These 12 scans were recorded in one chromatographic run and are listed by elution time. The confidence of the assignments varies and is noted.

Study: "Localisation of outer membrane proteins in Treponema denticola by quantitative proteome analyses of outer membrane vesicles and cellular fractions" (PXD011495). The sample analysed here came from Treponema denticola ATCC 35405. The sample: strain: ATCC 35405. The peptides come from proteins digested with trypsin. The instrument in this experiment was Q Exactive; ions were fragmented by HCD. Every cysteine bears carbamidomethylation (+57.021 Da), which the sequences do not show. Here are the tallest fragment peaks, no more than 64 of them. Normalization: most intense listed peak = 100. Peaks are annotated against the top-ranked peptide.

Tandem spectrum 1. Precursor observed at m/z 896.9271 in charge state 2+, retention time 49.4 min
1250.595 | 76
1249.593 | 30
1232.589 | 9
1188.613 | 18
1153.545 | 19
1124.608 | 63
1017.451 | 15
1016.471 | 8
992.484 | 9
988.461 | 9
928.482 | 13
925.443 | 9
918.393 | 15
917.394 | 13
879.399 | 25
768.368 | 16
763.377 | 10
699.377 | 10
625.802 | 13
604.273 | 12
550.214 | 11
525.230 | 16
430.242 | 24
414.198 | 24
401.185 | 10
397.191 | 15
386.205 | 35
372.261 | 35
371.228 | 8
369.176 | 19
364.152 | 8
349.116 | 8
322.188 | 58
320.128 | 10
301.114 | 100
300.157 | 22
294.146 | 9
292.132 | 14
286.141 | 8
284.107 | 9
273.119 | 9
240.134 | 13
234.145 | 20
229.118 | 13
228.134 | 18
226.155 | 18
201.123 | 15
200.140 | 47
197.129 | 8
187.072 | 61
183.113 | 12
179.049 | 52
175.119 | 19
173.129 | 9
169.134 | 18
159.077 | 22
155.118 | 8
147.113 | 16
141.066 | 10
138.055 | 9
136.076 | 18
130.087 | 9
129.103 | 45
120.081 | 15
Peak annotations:
y1 +K	147.11
y2 +S	234.15
y12	1249.59
b2 +GE	187.07
b3 +N	301.11
b4 +I	414.20
y1-H2O	129.10
y1-NH3	130.09
b5-NH3	525.23
a2	159.08
a3	273.12
a4	386.21
STM internal	320.13
PPMA internal	397.19
y12 13C	1250.60
Candidate: GENIQPPMASNSTMVSK picked at isotope +2 (confidence 0.55); or GENIQPPMASN[Deamidated]STMVSK picked at isotope +1 (confidence 0.20)
Deamidation and a 13C precursor both add about 1 Da.

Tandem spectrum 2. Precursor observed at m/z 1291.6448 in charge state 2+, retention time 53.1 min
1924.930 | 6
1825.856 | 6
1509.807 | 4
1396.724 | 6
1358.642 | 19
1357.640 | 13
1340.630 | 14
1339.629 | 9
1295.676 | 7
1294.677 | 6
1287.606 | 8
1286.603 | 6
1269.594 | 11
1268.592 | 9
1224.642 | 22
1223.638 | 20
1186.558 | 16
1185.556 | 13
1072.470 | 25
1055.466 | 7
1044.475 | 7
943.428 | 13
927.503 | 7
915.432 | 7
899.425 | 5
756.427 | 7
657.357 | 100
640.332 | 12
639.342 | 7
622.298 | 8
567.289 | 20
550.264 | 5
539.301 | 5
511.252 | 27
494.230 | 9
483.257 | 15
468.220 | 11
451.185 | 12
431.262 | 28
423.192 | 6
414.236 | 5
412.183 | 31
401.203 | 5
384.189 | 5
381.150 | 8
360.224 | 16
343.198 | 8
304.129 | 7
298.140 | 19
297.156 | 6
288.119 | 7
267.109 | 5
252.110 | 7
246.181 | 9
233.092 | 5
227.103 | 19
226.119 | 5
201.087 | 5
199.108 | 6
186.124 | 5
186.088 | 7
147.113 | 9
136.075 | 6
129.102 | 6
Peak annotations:
y1 +K	147.11
y2 +V	246.18
y3 +N	360.22
y4 +A	431.26
y6 +PE	657.36
y7 +V	756.43
y13	1223.64
y14 +A	1294.68
b4	451.19
b8	943.43
b9 +E	1072.47
b10 +I	1185.56
b11 +T	1286.60
b12 +A	1357.64
y1-H2O	129.10
y3-NH3	343.20
y4-NH3	414.24
y6-H2O	639.34
y6-NH3	640.33
b2-H2O	233.09
b3-H2O	304.13
b11-H2O	1268.59
b12-H2O	1339.63
a8	915.43
a9	1044.48
AN internal	186.09
PE-CO internal	199.11
AE internal	201.09
PAG internal	226.12
PE internal	227.10
NH internal	252.11
HE internal	267.11
SAE internal	288.12
APAG internal	297.16
PEA internal	298.14
NHE internal	381.15
SAEL internal	401.20
PEAN internal	412.18
PAGAGN internal	468.22
PEANV internal	511.25
imm Y	136.08
b10 13C	1186.56
y13 13C	1224.64
b11-H2O 13C	1269.59
b11 13C	1287.61
y14 13C	1295.68
b12-H2O 13C	1340.63
b12 13C	1358.64
Candidate: YSAELQNHEITAPAGAGNVPEANVK picked at isotope +2 (confidence 0.95)
Protein match: Glycine reductase complex protein GrdC (grdC, Q73R51)

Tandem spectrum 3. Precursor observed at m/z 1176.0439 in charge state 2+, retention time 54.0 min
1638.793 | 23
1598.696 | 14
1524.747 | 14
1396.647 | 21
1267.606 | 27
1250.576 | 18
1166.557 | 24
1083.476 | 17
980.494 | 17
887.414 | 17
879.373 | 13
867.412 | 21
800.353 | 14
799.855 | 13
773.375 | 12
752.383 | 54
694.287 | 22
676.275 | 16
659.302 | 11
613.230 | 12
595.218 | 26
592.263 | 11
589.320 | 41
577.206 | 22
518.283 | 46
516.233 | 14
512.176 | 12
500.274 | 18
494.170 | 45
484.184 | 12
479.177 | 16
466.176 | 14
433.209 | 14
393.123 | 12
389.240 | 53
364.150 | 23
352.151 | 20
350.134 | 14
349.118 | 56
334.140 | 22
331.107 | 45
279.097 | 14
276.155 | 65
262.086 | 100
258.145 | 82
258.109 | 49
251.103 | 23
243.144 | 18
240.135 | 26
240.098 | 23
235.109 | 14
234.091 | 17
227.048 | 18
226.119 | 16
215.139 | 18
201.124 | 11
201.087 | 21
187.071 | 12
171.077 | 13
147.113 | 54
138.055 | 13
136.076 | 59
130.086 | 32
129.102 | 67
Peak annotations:
y1 +K	147.11
y2 +E	276.16
y3 +I	389.24
y4 +E	518.28
y5 +A	589.32
y6 +Y	752.38
y7 +D	867.41
y8 +L	980.49
y10 +GE	1166.56
y11 +T	1267.61
y12 +E	1396.65
y13 +K	1524.75
y14 +N	1638.79
b2 +TC	262.09
b3 +S	349.12
b5 +YT	613.23
b9	1083.48
b14	1598.70
b14^2	799.86
y1-H2O	129.10
y1-NH3	130.09
y2-H2O	258.15
y4-H2O	500.27
y11-NH3	1250.58
b3-H2O	331.11
b4-H2O	494.17
b5-H2O	595.22
b6-H2O	694.29
a2	234.09
GE internal	187.07
AE internal	201.09
TV internal	201.12
YA internal	235.11
NK internal	243.14
SY internal	251.10
DY internal	279.10
SYT-H2O internal	334.14
DYA internal	350.13
SYT internal	352.15
YAE internal	364.15
DYAE internal	479.18
imm Y	136.08
b14^2 13C	800.35
Candidate: TCSYTVNKETGELDYAEIEK picked at isotope +1 (confidence 0.99)
Protein match: Serine hydroxymethyltransferase (glyA, Q73JA7)

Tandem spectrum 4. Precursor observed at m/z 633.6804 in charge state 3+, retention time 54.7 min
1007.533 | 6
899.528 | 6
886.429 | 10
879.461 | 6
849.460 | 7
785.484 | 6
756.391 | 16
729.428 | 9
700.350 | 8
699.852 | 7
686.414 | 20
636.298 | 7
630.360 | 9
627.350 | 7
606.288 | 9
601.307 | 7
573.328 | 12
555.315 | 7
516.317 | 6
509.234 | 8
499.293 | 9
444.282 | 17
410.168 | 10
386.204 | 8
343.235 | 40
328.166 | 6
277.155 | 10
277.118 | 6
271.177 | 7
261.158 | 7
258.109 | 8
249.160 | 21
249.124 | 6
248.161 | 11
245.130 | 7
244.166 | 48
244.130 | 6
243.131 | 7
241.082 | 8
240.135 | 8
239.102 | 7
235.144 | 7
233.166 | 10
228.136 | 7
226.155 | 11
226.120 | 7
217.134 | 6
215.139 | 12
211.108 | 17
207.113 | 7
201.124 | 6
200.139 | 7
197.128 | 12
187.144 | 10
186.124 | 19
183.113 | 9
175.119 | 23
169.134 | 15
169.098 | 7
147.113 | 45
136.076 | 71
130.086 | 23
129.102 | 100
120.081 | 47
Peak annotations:
y1 +K	147.11
y3 +PV	343.24
y4 +T	444.28
y5 +E	573.33
y6 +I	686.41
y7 +V	785.48
y8 +N	899.53
b2 +GK	186.12
b9	886.43
y1-H2O	129.10
y1-NH3	130.09
y5-H2O	555.32
b2-NH3	169.10
parent-H2O^3	627.35
Candidate: GKTIEGGENLNVIETPVK picked at isotope +1 (confidence 0.99)
Protein match: Iron compound ABC transporter, periplasmic iron compound-binding protein, putative (TDE_0748, Q73PP9)

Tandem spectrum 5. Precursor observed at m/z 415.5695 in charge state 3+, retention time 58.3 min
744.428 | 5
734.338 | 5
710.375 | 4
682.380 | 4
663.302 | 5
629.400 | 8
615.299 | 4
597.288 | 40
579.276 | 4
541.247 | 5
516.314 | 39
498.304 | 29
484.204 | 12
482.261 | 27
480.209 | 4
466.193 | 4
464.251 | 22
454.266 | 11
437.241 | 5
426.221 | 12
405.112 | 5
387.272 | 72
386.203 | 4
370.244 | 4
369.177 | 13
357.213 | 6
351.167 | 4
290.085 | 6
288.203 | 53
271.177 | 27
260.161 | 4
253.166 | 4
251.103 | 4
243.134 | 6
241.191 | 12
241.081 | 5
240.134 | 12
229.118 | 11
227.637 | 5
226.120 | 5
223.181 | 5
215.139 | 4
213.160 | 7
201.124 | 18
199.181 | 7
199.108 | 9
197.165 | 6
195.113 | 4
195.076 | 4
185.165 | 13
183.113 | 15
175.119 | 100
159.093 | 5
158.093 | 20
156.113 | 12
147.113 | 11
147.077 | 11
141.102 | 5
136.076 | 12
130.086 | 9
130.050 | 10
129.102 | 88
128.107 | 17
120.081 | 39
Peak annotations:
y1 +R	175.12
y2 +L	288.20
y3 +V	387.27
y4 +E	516.31
y5 +L	629.40
y6 +D	744.43
b5	615.30
y1-NH3	158.09
y2-NH3	271.18
y3-NH3	370.24
y4-H2O	498.30
b2-H2O	241.08
b3-H2O	369.18
b4-H2O	482.26
b5-H2O	597.29
b6-H2O	710.38
VL-CO internal	185.17
ID-CO internal	201.12
VL internal	213.16
LE-CO internal	215.14
ID internal	229.12
LE internal	243.13
KID internal	357.21
Candidate: EEKIDLEVLR picked at isotope +1 (confidence 0.99)
Protein match: Probable cytosol aminopeptidase (pepA, Q73QZ3)

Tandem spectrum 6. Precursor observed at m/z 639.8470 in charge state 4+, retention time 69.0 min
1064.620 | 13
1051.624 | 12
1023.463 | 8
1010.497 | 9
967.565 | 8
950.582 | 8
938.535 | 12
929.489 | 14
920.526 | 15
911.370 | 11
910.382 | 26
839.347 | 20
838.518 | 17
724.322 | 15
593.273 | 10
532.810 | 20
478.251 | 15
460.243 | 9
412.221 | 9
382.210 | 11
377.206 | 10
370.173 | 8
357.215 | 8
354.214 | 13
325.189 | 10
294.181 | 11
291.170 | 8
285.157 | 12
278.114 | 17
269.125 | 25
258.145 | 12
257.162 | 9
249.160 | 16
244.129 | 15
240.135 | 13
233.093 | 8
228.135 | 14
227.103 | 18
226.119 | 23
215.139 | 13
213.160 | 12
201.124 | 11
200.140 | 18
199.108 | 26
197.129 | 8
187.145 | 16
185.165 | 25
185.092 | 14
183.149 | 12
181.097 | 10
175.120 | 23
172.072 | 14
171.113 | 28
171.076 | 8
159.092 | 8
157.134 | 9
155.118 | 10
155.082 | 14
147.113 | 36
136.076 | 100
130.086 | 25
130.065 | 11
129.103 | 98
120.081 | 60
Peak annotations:
y1 +K	147.11
y3 +TE	377.21
y4 +T	478.25
y5 +D	593.27
y6 +M	724.32
y7 +D	839.35
y8 +A	910.38
y9 +I	1023.46
b2 +TP	199.11
b4 +GN	370.17
y1-H2O	129.10
y1-NH3	130.09
y2-H2O	258.15
y4-H2O	460.24
b2-H2O	181.10
a2	171.11
a3	228.14
PGN internal	269.13
GNI internal	285.16
LKD internal	357.22
PGNI internal	382.21
Candidate: TPGNIVAIRPLKDGVIADMDTTEK picked at isotope +2 (confidence 0.90)
Protein match: Cell shape-determining protein MreB (mreB, Q73N07)

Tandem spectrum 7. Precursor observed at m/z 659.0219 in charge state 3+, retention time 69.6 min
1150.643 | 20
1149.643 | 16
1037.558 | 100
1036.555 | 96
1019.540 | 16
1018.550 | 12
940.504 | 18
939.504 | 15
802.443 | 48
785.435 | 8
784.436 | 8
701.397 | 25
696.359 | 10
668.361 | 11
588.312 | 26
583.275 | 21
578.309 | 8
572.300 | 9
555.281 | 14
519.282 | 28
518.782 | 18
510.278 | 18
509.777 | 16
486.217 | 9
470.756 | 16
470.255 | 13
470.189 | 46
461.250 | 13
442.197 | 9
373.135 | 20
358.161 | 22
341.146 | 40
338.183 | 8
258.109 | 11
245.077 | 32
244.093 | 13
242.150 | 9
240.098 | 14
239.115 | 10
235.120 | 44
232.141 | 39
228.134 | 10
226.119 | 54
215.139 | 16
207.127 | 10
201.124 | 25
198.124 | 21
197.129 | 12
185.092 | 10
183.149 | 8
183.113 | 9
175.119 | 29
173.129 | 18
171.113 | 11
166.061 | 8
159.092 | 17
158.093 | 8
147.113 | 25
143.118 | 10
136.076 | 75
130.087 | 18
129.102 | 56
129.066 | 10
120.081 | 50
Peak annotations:
y1 +R	175.12
y2 +G	232.14
y5 +NLE	588.31
y6 +I	701.40
y7 +T	802.44
y8 +H	939.50
y8^2	470.26
y9 +P	1036.56
y9^2	518.78
y10 +L	1149.64
b2 +AG	129.07
b3 +I	242.15
y1-NH3	158.09
y7-H2O	784.44
y8-H2O^2	461.25
y9-H2O	1018.55
y9-H2O^2	509.78
PQD internal	341.15
DEI internal	358.16
QDE internal	373.14
PQDE internal	470.19
PQDEI internal	583.28
PQDEIL internal	696.36
y8^2 13C	470.76
y9-H2O^2 13C	510.28
y9^2 13C	519.28
y7-H2O 13C	785.44
y8 13C	940.50
y9 13C	1037.56
y10 13C	1150.64
Candidate: AGIPQDEILPHTINLEGR picked at isotope +2 (confidence 0.98)
Protein match: phosphoserine phosphatase (TDE_1977, Q73L88)

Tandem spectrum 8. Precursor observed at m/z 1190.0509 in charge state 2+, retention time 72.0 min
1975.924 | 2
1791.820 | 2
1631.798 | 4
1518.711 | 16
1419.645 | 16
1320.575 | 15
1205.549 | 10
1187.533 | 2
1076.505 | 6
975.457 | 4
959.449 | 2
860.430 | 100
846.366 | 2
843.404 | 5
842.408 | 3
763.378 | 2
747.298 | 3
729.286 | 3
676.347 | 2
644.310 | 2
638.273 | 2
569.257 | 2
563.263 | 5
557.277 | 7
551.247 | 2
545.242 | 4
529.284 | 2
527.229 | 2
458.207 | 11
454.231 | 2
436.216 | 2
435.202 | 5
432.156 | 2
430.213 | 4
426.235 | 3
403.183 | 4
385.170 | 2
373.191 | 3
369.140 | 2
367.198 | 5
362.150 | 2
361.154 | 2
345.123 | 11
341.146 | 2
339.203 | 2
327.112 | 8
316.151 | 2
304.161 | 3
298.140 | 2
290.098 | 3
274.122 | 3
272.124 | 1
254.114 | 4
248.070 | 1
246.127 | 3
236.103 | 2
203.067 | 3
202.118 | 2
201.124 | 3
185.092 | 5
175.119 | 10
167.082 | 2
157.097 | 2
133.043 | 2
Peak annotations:
y1 +R	175.12
y2 +E	304.16
y3 +M	435.20
y4 +Q	563.26
y5 +L	676.35
y6 +S	763.38
y7 +P	860.43
y8 +D	975.46
y9 +T	1076.51
y10 +E	1205.55
y11 +D	1320.58
y12 +V	1419.65
y13 +V	1518.71
y14 +I	1631.80
y15 +C	1791.82
y17 +PS	1975.92
b2 +LS	201.12
b3 +D	316.15
b4 +S	403.18
b7 +PSC	747.30
b9 +IV	959.45
y7-NH3	843.40
y10-H2O	1187.53
b3-H2O	298.14
b4-H2O	385.17
b6-H2O	569.26
b7-H2O	729.29
SP-CO internal	157.10
SP-H2O internal	167.08
SP internal	185.09
SD internal	203.07
CI-CO internal	246.13
SC internal	248.07
SPS-H2O internal	254.11
SPS internal	272.12
CI internal	274.12
SDS internal	290.10
PSC-H2O internal	327.11
PSC internal	345.12
SCI internal	361.15
CIV internal	373.19
PSLQ internal	426.24
SPSC internal	432.16
PSCI internal	458.21
PSCIV internal	557.28
imm C(cam)	133.04
Candidate: LSDSPSCIVVDETDPSLQMER picked at isotope +1 (confidence 0.99)
Protein match: Chaperone protein HtpG (htpG, P61188)

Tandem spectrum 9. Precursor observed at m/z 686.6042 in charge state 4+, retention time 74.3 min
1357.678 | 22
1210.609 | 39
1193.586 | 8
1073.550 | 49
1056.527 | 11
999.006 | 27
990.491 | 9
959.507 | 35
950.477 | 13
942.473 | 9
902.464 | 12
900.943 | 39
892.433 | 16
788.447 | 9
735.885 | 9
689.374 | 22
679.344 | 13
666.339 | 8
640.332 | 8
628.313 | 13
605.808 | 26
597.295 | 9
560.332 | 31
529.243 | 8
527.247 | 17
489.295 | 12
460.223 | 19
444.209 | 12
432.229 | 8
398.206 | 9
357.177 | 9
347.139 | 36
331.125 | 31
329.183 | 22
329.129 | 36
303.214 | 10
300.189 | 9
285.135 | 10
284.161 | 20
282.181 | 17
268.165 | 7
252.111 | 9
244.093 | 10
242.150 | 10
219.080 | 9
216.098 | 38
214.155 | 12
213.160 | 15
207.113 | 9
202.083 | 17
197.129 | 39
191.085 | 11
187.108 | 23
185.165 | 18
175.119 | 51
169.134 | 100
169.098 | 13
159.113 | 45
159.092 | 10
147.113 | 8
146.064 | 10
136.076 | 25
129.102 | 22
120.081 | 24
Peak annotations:
y1 +R	175.12
y2 +K	303.21
y3 +W	489.30
y4 +A	560.33
y5 +E	689.37
y6 +V	788.45
y8 +GN	959.51
y9 +N	1073.55
y10 +H	1210.61
y10^2	605.81
y11 +F	1357.68
y11^2	679.34
y12^2 +L	735.89
y15^2 +SNE	900.94
y16^2 +V	950.48
y17^2 +P	999.01
y17^3	666.34
b2 +MS	219.08
b3 +Q	347.14
b4 +L	460.22
y8-NH3	942.47
y9-NH3	1056.53
y10-NH3	1193.59
y10-NH3^2	597.30
y15-NH3^2	892.43
y17-NH3^2	990.49
b3-H2O	329.13
b6-H2O	628.31
a2	191.09
a4	432.23
VS-CO internal	159.11
VS-H2O internal	169.10
VP-CO internal	169.13
LV-CO internal	185.17
VS internal	187.11
VP internal	197.13
SN internal	202.08
LV internal	213.16
QL-CO internal	214.16
SQ internal	216.10
QL internal	242.15
NE internal	244.09
HN internal	252.11
SVP internal	284.16
FH internal	285.14
SQL internal	329.18
SNE internal	331.13
NEL internal	357.18
PVSN internal	398.21
SNEL internal	444.21
PVSNE internal	527.25
PVSNEL internal	640.33
imm F	120.08
imm W	159.09
Candidate: MSQLVSVPVSNELFHNGNVEAWKR picked at isotope +2 (confidence 0.99)
Protein match: Uncharacterized protein (TDE_0843, Q73PF6)

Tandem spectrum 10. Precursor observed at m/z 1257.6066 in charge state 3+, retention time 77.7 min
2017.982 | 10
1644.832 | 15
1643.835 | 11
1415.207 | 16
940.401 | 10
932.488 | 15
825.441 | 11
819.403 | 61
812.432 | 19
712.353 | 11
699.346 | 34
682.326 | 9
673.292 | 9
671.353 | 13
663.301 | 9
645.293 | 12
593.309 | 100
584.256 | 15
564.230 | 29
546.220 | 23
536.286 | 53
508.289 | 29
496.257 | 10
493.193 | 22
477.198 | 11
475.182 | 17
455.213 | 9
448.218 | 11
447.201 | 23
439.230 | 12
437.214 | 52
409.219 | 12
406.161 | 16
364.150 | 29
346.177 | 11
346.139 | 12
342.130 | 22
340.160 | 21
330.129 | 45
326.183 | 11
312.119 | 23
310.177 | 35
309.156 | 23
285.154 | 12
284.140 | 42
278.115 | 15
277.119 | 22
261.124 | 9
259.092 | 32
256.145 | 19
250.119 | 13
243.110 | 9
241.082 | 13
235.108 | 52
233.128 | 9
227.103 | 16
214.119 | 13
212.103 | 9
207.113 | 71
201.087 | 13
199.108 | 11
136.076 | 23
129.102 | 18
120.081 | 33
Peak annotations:
y2 +YK	310.18
y3 +W	496.26
y4 +P	593.31
y6 +PE	819.40
y7 +L	932.49
y13	1643.84
y24^2	1415.21
b2 +SF	235.11
b3 +E	364.15
b4 +E	493.19
b5 +A	564.23
b6 +V	663.30
b8 +NY	940.40
y1-H2O	129.10
b3-H2O	346.14
b4-H2O	475.18
b5-H2O	546.22
b6-H2O	645.29
a2	207.11
PE-CO internal	199.11
EA internal	201.09
PN internal	212.10
VN internal	214.12
PE internal	227.10
YP-CO internal	233.13
EE-H2O internal	241.08
NQ internal	243.11
NY-CO internal	250.12
PW-CO internal	256.15
EE internal	259.09
YP internal	261.12
FE internal	277.12
NY internal	278.12
PW internal	284.14
AVN internal	285.15
PPN internal	309.16
EEA-H2O internal	312.12
EEA internal	330.13
PNQ internal	340.16
PED internal	342.13
FEE internal	406.16
PPNQ internal	437.21
PNQV internal	439.23
PWY internal	447.20
AVNY internal	448.22
PEDL internal	455.21
FEEA internal	477.20
PPNQV internal	536.29
PEDLE internal	584.26
PPNQVY internal	699.35
PEDLEK internal	712.35
imm F	120.08
imm Y	136.08
y13 13C	1644.83
Candidate: SFEEAVNYPPNQVYIGN[Deamidated]MAPEDLEKLPEPWYK picked at isotope +2 (confidence 0.50); or SFEEAVNYPPNQVYIGNMAPEDLEKLPEPWYK picked at isotope +3 (confidence 0.20); or SFEEAVNYPPN[Deamidated]QVYIGNMAPEDLEKLPEPWYK picked at isotope +2 (confidence 0.15)
Deamidation and a 13C precursor both add about 1 Da.
Protein match: Glycine reductase complex protein GrdC (grdC, Q73R51)

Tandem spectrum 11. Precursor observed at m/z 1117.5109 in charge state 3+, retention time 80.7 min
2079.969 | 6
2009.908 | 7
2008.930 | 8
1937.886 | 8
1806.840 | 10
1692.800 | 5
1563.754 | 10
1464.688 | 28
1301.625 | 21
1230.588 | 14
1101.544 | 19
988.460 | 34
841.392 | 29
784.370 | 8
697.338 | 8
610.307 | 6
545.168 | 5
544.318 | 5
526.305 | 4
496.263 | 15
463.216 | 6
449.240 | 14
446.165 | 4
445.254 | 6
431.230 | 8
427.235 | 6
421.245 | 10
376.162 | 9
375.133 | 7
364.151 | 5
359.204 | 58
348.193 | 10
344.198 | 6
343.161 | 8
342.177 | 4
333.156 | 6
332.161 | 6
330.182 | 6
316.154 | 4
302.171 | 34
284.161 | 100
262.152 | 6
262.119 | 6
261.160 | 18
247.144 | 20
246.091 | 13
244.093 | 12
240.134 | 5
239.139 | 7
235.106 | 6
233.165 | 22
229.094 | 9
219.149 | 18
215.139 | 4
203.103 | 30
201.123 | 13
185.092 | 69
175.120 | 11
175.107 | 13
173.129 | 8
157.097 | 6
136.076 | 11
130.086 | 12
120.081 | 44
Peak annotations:
y1 +R	175.12
y2 +S	262.15
y3 +P	359.20
y4 +H	496.26
y5 +N	610.31
y6 +S	697.34
y7 +S	784.37
y8 +G	841.39
y9 +F	988.46
y10 +I	1101.54
y11 +E	1230.59
y12 +A	1301.63
y13 +Y	1464.69
y14 +V	1563.75
y15 +E	1692.80
y16 +N	1806.84
y17 +M	1937.89
y18 +A	2008.93
y19 +A	2079.97
b2 +TT	203.10
b3 +V	302.17
b4 +F	449.24
y3-NH3	342.18
b2-H2O	185.09
b3-H2O	284.16
b4-H2O	431.23
b5-H2O	544.32
a2	175.11
a4	421.25
TV-CO internal	173.13
TV internal	201.12
VF-CO internal	219.15
FL-CO internal	233.17
YA internal	235.11
NE internal	244.09
MN internal	246.09
VF internal	247.14
FL internal	261.16
NF internal	262.12
TVF-H2O internal	330.18
NFA internal	333.16
NEV internal	343.16
TVF internal	348.19
YAE internal	364.15
MNE internal	375.13
FLSD internal	463.22
imm F	120.08
imm Y	136.08
Candidate: TTVFLSDMN[Deamidated]NFAAMNEVYAEIFGSSNHPSR (confidence 0.40); or TTVFLSDMNN[Deamidated]FAAMNEVYAEIFGSSNHPSR (confidence 0.35); or TTVFLSDMNNFAAMNEVYAEIFGSSNHPSR picked at isotope +1 (confidence 0.10)
Deamidation and a 13C precursor both add about 1 Da.
Protein match: Endoribonuclease L-PSP, putative (TDE_2069, Q73KZ8)

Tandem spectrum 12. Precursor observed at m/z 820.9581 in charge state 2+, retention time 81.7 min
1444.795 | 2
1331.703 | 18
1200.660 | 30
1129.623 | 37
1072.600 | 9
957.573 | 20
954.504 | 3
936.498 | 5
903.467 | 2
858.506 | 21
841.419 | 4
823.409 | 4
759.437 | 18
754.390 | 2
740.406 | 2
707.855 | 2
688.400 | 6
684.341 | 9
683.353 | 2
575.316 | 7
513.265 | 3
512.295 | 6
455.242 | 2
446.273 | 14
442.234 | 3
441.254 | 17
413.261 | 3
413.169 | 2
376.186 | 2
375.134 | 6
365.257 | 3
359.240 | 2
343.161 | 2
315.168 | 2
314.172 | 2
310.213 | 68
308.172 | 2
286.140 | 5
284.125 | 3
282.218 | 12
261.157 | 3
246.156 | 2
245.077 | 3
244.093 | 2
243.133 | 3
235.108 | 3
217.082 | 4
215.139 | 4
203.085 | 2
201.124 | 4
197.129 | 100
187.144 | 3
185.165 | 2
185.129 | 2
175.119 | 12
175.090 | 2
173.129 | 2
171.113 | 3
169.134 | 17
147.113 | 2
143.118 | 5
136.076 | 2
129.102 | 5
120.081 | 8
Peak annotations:
y1 +R	175.12
y2 +A	246.16
y3 +L	359.24
y4 +S	446.27
y5 +E	575.32
y6 +I	688.40
y7 +A	759.44
y8 +V	858.51
y9 +V	957.57
y10 +D	1072.60
y11 +G	1129.62
y12 +A	1200.66
y13 +M	1331.70
y14 +I	1444.80
b2 +[Delta:H(2)C(2)]-LG	197.13
b3 +I	310.21
b4 +M	441.25
b5 +A	512.30
b7 +GD	684.34
a2	169.13
a3	282.22
a4	413.26
GI-CO internal	143.12
GI internal	171.11
SL-CO internal	173.13
MA-CO internal	175.09
AI internal	185.13
SL internal	201.12
MA internal	203.09
IE-CO internal	215.14
ES internal	217.08
IE internal	243.13
AGD internal	244.09
DVV internal	314.17
AGDV internal	343.16
MAGD internal	375.13
Candidate: [Delta:H(2)C(2)]-LGIMAGDVVAIESLAR (confidence 0.90)
Protein match: Uncharacterized protein (TDE_2439, Q73JP3)